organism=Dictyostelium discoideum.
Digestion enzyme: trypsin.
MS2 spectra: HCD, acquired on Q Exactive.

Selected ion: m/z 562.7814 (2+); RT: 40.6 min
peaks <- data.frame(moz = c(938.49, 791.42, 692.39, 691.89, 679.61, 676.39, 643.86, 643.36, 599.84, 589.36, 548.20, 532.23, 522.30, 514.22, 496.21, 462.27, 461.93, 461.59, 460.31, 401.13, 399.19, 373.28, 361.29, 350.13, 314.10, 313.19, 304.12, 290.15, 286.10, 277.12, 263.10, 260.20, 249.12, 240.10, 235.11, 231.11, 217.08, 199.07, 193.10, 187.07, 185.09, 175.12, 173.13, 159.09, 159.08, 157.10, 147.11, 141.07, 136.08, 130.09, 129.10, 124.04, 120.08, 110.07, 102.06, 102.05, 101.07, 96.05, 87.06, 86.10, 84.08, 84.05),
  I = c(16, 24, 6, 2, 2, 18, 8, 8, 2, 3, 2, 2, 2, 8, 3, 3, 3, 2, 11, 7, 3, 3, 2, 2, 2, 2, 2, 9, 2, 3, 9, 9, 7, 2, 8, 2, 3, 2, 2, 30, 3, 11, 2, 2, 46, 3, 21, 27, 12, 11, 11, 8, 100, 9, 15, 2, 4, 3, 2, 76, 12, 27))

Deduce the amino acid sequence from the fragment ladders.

With m/z 562.7814 and charge 2+, the precursor has a neutral mass of 1123.548 Da.

Stepping through the y ions from the C-terminus, beginning from water plus a proton (19.018):
y1 147.11: +128.09 = K
y2 260.20: +113.09 = L/I
y3 373.28: +113.08 = L/I
y4 460.31: +87.03 = S
y5 589.36: +129.05 = E
y6 676.39: +87.03 = S
y7 791.42: +115.03 = D
y8 938.49: +147.07 = F
Taking the last y ion from MH+ leaves 186.07 = possibly W, or A + D, or E + G (order not shown)

Partial sequence: <186.07>FDSESLLK. Leu and Ile weigh the same, so both are written L.

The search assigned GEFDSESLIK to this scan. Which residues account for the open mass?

186.07: GE, 186.064 by calculation
Its calculated mass is 1123.540 Da, and the precursor gives 1123.548.

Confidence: confident, 99%
Fragment assignments:
- immonium F, 120.08
- immonium L/I, 86.10
- a2, 159.08
- b2, 187.07
- immonium E-H2O, 84.05
- y7, 791.42
- y1, 147.11
- y6, 676.39
- y8, 938.49
- immonium E, 102.06
- immonium K-NH3, 84.08
- y1-H2O, 129.10
- y1-NH3, 130.09
- y4, 460.31
- int(FD), 263.10
- y2, 260.20
- int(FD-CO), 235.11
- int(EF-CO), 249.12
- y5, 589.36
- int(SE), 217.08
- y3, 373.28
- int(EF), 277.12
- int(SE-H2O), 199.07
- int(SES-H2O), 286.10
- int(SES), 304.12